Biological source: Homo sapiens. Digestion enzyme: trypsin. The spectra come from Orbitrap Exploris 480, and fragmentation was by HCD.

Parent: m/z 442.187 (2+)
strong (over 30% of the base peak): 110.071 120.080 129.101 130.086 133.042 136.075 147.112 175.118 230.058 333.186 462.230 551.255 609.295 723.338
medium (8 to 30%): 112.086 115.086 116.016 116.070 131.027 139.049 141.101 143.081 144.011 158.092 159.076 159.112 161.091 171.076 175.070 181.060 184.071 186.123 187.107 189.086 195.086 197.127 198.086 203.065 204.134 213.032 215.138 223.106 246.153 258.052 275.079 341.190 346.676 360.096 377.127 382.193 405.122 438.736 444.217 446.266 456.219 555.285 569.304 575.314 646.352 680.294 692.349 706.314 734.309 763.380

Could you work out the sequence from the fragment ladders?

The precursor at m/z 442.187 with charge 2+ has a neutral mass of 882.359 Da.

y ions read from the C-terminal end; the starting point is water plus a proton (19.018):
y1 175.118: +156.100 = R
y2 246.153: +71.035 = A
y3 333.186: +87.033 = S
y4 462.230: +129.044 = E
y5 609.295: +147.065 = F
y6 723.338: +114.043 = N
The last y ion falls 160.03 short of MH+, which corresponds to C(+57.02)

Record: peptide C[Carbamidomethyl]NFESAR, matched; mass 882.365 Da, calculated.

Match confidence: 99%
Peaks accounted for:
R-NH3 immonium	112.086
F immonium	120.080
a1	133.042
y1-NH3	158.092
y1	175.118
y4-NH3^2+	223.106
y2	246.153
b2-NH3	258.052
b2	275.079
y3	333.186
b3-NH3	405.122
y4-H2O	444.217
y4	462.230
y5	609.295
y6-NH3	706.314
y6	723.338